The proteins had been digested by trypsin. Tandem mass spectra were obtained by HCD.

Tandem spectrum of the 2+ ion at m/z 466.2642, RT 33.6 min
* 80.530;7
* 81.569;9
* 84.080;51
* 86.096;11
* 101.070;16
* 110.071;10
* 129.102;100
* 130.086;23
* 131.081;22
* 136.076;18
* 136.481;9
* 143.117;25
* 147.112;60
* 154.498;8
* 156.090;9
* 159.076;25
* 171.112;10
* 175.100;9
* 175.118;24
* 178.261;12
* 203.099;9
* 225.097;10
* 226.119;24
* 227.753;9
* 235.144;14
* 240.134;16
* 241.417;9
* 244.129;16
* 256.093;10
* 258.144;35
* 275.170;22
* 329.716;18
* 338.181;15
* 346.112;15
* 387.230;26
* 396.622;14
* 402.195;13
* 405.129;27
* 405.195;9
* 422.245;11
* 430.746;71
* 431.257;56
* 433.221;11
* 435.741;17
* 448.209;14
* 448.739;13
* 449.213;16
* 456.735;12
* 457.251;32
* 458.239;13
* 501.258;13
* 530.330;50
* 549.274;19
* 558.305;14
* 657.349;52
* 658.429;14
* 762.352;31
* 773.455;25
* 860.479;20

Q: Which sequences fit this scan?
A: ASDKVGVQK (confident, 99%)

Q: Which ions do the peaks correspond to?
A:
y1	147.112
y2	275.170
y4	431.257
y5	530.330
y6	658.429
y6++	329.716
y7	773.455
y7++	387.230
y8	860.479
y8++	430.746
b2	159.076
b4	402.195
b5	501.258
b7	657.349
y1-H2O	129.102
y1-NH3	130.086
y2-NH3	258.144
b3-H2O	256.093
a2	131.081
prec-H2O++	457.251
int DK	244.129
immonium K-NH3	84.080
immonium Q	101.070